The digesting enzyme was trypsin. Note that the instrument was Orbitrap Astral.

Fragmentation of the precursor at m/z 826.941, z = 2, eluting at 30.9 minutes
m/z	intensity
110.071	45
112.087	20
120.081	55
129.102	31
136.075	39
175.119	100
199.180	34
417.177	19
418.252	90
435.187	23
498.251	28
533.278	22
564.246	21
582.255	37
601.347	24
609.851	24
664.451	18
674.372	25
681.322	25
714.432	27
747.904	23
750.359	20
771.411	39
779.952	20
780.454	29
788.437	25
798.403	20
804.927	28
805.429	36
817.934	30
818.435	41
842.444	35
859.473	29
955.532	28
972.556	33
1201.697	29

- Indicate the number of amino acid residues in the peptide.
  Number of residues: 15.

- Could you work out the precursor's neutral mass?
  1651.867 Da, where the mass equals 2 times (m/z − 1.00728).

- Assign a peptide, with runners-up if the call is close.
  * TGFEFVLAGVVDSRR (99%)

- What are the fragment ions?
  imm. R-NH3 (112.09) | imm. F (120.08) | y1 (175.12) | b4-H2O (417.18) | y3 (418.25) | b4 (435.19) | y4 (533.28) | b5-H2O (564.25) | b5 (582.26) | y11++ (609.85) | y12++ (674.37) | b6 (681.32) | y13++ (747.90) | y7-NH3 (771.41) | y7 (788.44) | parent-H2O++ (817.93) | parent-NH3++ (818.44) | y8-NH3 (842.44) | y8 (859.47) | y9-NH3 (955.53) | y9 (972.56)

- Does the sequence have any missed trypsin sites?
  Total missed: 1 (after R14).

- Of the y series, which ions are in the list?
  y1, y3, y4, y7, y8, y9, y11, y12 and y13.

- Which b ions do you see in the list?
  b4, b5 and b6.